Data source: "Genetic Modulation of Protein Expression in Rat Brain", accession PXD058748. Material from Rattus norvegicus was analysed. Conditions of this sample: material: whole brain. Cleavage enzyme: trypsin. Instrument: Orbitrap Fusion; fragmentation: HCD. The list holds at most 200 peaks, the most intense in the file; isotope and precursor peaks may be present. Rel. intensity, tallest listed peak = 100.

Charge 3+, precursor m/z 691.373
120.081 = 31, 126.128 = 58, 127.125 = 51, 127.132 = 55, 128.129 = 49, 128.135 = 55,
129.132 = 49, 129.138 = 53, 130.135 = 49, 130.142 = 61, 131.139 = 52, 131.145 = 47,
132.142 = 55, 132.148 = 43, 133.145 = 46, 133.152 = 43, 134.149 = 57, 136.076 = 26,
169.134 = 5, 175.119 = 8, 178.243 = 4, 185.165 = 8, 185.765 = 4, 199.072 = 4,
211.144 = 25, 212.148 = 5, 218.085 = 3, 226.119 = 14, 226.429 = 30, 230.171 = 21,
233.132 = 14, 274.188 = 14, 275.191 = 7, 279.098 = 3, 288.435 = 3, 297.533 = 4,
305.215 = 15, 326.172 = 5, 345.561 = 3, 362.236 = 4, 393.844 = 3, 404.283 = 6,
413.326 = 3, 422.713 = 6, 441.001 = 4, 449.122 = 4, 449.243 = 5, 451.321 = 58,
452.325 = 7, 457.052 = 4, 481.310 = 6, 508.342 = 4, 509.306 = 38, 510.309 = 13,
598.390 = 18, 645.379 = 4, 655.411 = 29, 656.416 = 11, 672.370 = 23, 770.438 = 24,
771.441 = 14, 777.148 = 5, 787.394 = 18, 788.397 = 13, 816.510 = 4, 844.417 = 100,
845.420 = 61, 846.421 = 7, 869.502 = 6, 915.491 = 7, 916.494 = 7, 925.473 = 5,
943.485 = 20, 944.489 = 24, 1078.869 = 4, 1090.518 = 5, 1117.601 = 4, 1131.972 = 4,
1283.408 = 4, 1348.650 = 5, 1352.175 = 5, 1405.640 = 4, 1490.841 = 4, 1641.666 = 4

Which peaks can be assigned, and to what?
m/z 451.321: y1 +K[TMTpro]
m/z 598.390: y2 +F
m/z 655.411: y3 +G
m/z 770.438: y4 +D
m/z 869.502: y5 +V
m/z 362.236: b1 +[TMTpro]-G
m/z 509.306: b2 +F
m/z 672.370: b3 +Y
m/z 787.394: b4 +D
m/z 844.417: b5 +G
m/z 943.485: b6 +V
m/z 1090.518: b7 +M[Oxidation]
m/z 925.473: b6-18
m/z 481.310: a2
m/z 915.491: a6
m/z 279.098: internal YD
m/z 120.081: immonium F
m/z 136.076: immonium Y
m/z 305.215: intact tag
m/z 126.128: tag reporter
m/z 127.125: tag reporter
m/z 127.132: tag reporter
m/z 128.129: tag reporter
m/z 128.135: tag reporter
m/z 129.132: tag reporter
m/z 129.138: tag reporter
m/z 130.135: tag reporter
m/z 130.142: tag reporter
m/z 131.139: tag reporter
m/z 131.145: tag reporter
m/z 132.142: tag reporter
m/z 132.148: tag reporter
m/z 133.145: tag reporter
m/z 133.152: tag reporter
m/z 134.149: tag reporter
m/z 452.325: y1+i
m/z 510.309: b2+i
m/z 656.416: y3+i
m/z 771.441: y4+i
m/z 788.397: b4+i
m/z 845.420: b5+i
m/z 846.421: b5+2i
m/z 916.494: a6+i

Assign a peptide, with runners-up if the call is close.
[TMTpro]-GFYDGVM[Oxidation]LVDGFK[TMTpro], confident

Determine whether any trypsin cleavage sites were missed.
No missed cleavages.

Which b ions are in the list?
b1, b2, b3, b4, b5, b6 and b7.